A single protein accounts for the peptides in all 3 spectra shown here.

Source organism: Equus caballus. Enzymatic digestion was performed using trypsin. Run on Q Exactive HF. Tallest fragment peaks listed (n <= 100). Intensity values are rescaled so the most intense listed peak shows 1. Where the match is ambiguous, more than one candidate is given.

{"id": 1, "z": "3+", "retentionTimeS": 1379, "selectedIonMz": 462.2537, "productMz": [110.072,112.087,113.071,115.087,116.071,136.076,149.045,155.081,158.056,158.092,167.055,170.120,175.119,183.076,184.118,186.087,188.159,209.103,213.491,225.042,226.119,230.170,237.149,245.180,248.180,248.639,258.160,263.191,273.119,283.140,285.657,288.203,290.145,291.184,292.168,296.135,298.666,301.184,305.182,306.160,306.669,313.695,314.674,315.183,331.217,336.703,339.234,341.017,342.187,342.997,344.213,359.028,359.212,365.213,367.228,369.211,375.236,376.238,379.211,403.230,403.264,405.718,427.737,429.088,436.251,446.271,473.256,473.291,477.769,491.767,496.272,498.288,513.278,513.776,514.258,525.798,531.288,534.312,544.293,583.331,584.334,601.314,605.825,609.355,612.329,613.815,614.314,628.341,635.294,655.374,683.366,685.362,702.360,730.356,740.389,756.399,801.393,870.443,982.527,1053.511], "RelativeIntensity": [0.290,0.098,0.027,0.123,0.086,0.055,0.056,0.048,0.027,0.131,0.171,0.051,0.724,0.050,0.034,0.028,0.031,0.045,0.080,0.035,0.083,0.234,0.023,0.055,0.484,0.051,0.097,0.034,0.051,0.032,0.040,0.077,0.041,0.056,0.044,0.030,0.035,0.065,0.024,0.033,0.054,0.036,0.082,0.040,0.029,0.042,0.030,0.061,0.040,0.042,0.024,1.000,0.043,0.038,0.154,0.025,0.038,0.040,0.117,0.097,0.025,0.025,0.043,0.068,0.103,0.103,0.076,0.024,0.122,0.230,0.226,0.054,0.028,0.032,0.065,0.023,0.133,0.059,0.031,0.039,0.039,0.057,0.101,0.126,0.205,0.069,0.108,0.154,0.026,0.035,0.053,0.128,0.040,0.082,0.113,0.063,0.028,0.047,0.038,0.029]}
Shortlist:
1. (tmt)-ERNAGPQIDR (99%)
Fragment matches: 175.12 (y1), 290.15 (y2), 403.23 (y3), 531.29 (y4), 628.34 (y5), 314.67 (y5++), 685.36 (y6), 756.40 (y7), 870.44 (y8), 513.78 (y9++), 359.21 (b1), 258.16 (b2++), 315.18 (b3++), 379.21 (b5++), 427.74 (b6++), 982.53 (b7), 491.77 (b7++), 605.83 (b9++), 158.09 (y1-NH3), 273.12 (y2-NH3), 513.28 (y4-H2O), 514.26 (y4-NH3), 306.16 (y5-NH3++), 498.29 (b2-NH3), 612.33 (b3-NH3), 306.67 (b3-NH3++), 683.37 (b4-NH3), 342.19 (b4-NH3++), 740.39 (b5-NH3), 331.22 (a1), 226.12 (internal AGP), 283.14 (internal GPQ), 112.09 (imm. R-NH3), 230.17 (whole tag)
Likely also present: (tmt)-NEAGEAHASIR/3 at m/z 461.91, with 288.20 (y2), 375.24 (y3), 446.27 (y4), 473.26 (b2), 544.29 (b3), 583.33 (y5), 601.31 (b4), 730.36 (b5), 801.39 (b6)

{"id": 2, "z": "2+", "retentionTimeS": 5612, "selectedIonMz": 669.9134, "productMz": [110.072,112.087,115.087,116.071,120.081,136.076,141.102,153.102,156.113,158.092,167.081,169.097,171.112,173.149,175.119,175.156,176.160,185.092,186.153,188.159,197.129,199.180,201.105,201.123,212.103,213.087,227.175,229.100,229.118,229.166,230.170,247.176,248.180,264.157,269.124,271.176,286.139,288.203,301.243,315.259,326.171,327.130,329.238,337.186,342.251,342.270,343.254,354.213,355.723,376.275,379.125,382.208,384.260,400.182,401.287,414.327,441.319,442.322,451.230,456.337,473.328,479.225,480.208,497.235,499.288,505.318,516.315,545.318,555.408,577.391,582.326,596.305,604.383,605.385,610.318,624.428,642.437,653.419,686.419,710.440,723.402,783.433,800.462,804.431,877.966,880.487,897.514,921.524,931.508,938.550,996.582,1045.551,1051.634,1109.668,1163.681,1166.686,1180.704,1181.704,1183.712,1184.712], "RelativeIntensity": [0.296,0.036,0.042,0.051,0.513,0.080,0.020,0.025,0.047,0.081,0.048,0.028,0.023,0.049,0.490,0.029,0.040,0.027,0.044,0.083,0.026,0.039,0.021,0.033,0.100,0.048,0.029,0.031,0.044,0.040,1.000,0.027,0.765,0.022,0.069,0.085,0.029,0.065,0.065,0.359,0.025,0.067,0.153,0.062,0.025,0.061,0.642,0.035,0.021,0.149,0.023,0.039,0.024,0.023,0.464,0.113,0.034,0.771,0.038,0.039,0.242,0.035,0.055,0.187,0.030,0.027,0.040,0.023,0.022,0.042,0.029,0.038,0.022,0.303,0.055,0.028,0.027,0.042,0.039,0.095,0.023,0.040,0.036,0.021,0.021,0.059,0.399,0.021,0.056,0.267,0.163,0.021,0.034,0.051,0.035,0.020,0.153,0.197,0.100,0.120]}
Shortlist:
1. (tmt)-IVPNGLDILR (99%)
Fragment matches: 175.12 (y1), 288.20 (y2), 401.29 (y3), 516.32 (y4), 686.42 (y6), 800.46 (y7), 897.51 (y8), 996.58 (y9), 343.25 (b1), 442.32 (b2), 653.42 (b4), 710.44 (b5), 938.55 (b7), 1051.63 (b8), 158.09 (y1-NH3), 271.18 (y2-NH3), 384.26 (y3-NH3), 499.29 (y4-NH3), 783.43 (y7-NH3), 880.49 (y8-NH3), 921.52 (b7-NH3), 315.26 (a1), 414.33 (a2), 269.12 (internal PNG), 286.14 (internal GLD), 382.21 (internal PNGL), 400.18 (internal NGLD), 497.24 (internal PNGLD), 610.32 (internal PNGLDI), 112.09 (imm. R-NH3), 230.17 (whole tag)

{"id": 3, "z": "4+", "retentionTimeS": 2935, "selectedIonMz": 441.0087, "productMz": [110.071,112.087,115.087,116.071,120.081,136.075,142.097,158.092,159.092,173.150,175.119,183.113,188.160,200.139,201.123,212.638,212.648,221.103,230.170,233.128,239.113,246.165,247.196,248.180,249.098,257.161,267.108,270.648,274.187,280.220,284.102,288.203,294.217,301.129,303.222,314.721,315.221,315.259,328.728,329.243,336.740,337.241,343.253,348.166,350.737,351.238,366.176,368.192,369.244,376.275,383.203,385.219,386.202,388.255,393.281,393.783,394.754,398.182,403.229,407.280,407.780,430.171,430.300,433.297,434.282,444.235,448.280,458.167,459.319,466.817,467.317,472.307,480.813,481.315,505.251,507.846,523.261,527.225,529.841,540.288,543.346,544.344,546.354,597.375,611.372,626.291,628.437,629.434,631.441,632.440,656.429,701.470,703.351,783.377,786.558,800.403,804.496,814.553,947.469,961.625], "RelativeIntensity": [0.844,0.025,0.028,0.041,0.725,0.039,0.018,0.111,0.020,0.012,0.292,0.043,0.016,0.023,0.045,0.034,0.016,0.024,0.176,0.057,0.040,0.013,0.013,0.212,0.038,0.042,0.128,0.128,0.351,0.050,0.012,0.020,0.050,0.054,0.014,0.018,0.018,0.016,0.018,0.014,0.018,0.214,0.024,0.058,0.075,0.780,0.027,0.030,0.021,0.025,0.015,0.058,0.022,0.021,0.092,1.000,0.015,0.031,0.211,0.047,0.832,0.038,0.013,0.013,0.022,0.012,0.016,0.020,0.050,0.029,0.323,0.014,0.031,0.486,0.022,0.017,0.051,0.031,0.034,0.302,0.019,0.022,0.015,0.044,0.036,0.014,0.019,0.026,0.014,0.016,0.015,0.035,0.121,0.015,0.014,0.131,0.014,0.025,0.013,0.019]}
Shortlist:
1. (tmt)-K(tmt)NIFPYHEVR (99%)
Fragment matches: 175.12 (y1), 274.19 (y2), 403.23 (y3), 540.29 (y4), 270.65 (y4++), 703.35 (y5), 800.40 (y6), 947.47 (y7), 294.22 (b1++), 701.47 (b2), 351.24 (b2++), 814.55 (b3), 407.78 (b3++), 961.63 (b4), 481.32 (b4++), 529.84 (b5++), 611.37 (b6++), 158.09 (y1-NH3), 257.16 (y2-NH3), 385.22 (y3-H2O), 386.20 (y3-NH3), 523.26 (y4-NH3), 783.38 (y6-NH3), 472.31 (b4-H2O++), 786.56 (a3), 239.11 (internal HE-CO), 249.10 (internal HE-H2O), 267.11 (internal HE), 301.13 (internal YH), 348.17 (internal HEV-H2O), 366.18 (internal HEV), 398.18 (internal PYH), 430.17 (internal YHE), 527.23 (internal PYHE), 626.29 (internal PYHEV), 110.07 (imm. H), 112.09 (imm. R-NH3), 120.08 (imm. F), 136.08 (imm. Y), 230.17 (whole tag)

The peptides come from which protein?
Glycogen debranching enzyme (AGL, A8BQB4).